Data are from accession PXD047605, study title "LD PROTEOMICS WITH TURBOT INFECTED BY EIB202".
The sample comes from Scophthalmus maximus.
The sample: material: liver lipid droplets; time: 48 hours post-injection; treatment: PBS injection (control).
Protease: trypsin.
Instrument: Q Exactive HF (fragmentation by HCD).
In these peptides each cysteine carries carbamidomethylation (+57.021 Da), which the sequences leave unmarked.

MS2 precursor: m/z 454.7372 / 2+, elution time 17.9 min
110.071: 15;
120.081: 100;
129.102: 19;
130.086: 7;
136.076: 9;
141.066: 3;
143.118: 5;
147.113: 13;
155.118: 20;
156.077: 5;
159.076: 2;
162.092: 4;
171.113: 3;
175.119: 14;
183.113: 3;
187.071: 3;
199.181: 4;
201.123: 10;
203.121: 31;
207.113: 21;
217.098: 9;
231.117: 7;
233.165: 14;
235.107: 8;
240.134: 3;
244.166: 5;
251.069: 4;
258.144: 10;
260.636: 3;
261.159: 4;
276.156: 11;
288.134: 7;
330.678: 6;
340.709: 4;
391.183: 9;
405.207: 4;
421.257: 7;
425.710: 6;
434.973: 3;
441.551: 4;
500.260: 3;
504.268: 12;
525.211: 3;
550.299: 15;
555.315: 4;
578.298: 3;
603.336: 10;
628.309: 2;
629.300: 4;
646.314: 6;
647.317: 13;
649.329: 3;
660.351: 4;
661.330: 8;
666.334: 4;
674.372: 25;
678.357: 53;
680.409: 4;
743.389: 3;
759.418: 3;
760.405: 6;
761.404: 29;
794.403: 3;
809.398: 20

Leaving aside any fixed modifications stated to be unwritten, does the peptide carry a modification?
No reportable modification.

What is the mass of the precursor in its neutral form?
907.460 Da; that is (m/z − 1.00728) times 2.

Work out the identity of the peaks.
175.119 y(1) +R
421.257 y(3) +FV
550.299 y(4) +E
678.357 y(5) +Q
809.398 y(6) +M
405.207 y(6)(2+)
231.117 b(2) +VM
660.351 y(5)-H2O
661.330 y(5)-NH3
330.678 y(5)-H2O(2+)
203.121 a(2)
120.081 F immonium

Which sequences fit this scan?
VMQEFVR
Estimated confidence: 0.98

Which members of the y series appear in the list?
y1, y3, y4, y5 and y6.

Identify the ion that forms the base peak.
The signal at m/z 120.081 is annotated F immonium: the immonium ion of phenylalanine.

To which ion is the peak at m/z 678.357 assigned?
At m/z 678.357: y(5), corresponding to the last 5 residues (QEFVR), charge 1+.

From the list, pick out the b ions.
b2.